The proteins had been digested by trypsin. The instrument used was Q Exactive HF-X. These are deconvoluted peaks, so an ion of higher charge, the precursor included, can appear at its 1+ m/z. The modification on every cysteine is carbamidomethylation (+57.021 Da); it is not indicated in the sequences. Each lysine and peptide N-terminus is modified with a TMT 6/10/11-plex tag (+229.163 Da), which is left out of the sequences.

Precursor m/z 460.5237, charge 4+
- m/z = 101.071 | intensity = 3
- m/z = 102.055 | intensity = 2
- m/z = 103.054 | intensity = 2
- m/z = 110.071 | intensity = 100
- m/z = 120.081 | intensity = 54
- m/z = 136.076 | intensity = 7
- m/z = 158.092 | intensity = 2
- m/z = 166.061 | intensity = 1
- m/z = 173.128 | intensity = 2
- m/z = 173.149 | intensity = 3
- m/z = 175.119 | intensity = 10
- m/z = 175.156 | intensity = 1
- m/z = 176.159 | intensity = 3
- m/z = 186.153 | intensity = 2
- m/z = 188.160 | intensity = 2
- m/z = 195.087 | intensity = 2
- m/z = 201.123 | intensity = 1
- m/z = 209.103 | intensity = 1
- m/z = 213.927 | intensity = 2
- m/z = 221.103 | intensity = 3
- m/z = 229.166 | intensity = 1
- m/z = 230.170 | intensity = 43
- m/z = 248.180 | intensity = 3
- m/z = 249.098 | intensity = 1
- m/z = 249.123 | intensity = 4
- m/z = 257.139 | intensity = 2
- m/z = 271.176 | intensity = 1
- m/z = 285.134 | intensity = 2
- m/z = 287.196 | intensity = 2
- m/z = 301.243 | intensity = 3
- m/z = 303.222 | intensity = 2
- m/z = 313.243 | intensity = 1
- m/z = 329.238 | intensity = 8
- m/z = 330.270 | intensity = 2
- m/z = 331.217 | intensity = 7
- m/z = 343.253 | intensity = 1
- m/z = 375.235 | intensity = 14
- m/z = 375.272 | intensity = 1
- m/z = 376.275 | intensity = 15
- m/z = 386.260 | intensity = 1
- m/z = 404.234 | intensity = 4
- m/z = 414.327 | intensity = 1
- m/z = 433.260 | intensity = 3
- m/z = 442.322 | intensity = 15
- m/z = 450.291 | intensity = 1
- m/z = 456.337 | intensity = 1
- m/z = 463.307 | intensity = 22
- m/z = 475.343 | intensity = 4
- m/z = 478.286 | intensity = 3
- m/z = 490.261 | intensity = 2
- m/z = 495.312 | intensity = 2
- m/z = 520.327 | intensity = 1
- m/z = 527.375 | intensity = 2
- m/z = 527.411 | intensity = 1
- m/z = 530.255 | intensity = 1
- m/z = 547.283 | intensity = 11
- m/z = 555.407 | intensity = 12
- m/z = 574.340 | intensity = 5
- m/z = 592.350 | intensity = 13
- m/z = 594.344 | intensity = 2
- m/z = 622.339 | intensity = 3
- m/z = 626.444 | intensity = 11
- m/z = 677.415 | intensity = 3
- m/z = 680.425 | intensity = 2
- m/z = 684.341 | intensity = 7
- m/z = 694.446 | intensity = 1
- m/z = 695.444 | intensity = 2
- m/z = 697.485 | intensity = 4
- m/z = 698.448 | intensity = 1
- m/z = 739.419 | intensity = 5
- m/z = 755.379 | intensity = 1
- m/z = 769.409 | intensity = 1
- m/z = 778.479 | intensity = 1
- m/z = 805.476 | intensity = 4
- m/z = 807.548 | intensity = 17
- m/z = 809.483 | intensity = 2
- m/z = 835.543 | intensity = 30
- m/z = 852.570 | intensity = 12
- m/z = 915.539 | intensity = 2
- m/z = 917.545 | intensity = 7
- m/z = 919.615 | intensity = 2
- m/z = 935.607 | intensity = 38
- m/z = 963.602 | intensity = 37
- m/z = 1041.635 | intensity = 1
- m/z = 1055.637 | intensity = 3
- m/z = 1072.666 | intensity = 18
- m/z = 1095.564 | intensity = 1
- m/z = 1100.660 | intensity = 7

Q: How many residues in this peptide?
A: 9 residues.

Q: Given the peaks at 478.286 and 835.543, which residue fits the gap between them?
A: They sit 357.257 apart, and that matches lysine (K) with a TMT 6/10/11-plex tag (residue mass 357.258).

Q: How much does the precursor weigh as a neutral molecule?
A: 1838.066 Da, the result of (m/z minus 1.00728) times 4.

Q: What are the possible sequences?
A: TFKQHFESK
Match confidence: very strong, 99%

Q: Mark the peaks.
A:
- imm. Q, 101.071
- imm. E, 102.055
- imm. H, 110.071
- imm. F, 120.081
- whole tag, 230.170
- int(HF-CO), 257.139
- int(HF), 285.134
- a1, 303.222
- b1, 331.217
- y1, 376.275
- a2, 450.291
- y2, 463.307
- b2, 478.286
- y3-H2O, 574.340
- y3, 592.350
- y4, 739.419
- a3, 807.548
- b3, 835.543
- a4, 935.607
- b4, 963.602
- a5, 1072.666
- b5, 1100.660